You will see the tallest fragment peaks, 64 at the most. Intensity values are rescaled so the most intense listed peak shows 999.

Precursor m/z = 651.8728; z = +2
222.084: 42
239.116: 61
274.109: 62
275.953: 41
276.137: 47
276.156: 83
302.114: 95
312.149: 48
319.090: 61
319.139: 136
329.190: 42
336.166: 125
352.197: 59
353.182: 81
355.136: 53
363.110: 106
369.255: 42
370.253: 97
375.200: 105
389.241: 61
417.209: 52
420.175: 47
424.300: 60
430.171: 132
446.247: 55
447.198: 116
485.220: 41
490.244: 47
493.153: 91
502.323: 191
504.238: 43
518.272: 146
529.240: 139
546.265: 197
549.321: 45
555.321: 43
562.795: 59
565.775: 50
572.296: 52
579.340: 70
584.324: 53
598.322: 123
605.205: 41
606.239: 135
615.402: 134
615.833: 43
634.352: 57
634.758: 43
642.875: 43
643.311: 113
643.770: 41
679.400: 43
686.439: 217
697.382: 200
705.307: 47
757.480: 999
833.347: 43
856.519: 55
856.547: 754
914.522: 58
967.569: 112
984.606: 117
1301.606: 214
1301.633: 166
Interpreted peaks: 276.156 y2 +EK, 389.241 y3 +L, 502.323 y4 +L, 615.402 y5 +L, 686.439 y6 +A, 757.480 y7 +A, 856.547 y8 +V, 984.606 y9 +Q, 319.139 b3 +GNF, 447.198 b4 +Q, 546.265 b5 +V, 967.569 y9-NH3, 302.114 b3-NH3, 430.171 b4-NH3, 529.240 b5-NH3, 518.272 a5, 642.875 p-H2O^2, 375.200 FQV internal
Candidate: GNFQVAALLLEK
Conf.: 0.99
Elemental formula: C60H99N15O17 | Monoisotopic mass: 1301.7343 Da | Precursor mass error: -2.5 ppm | Protein match: Ankyrin (Amuc_1063, B2UR04) | Position in protein: 191-202 | Precursor neutral mass: 1301.731 Da | Residues the ladder does not order: G1-F3, E11-K12

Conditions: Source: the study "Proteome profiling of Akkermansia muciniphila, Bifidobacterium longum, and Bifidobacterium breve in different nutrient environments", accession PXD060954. Species: Akkermansia muciniphila ATCC BAA-835. Recorded for this sample: strain: ATCC BAA-835; treatment: monoculture; medium: BHI base medium; material: cell pellet; time: 24 h. The protease here was trypsin. Measured on timsTOF Pro.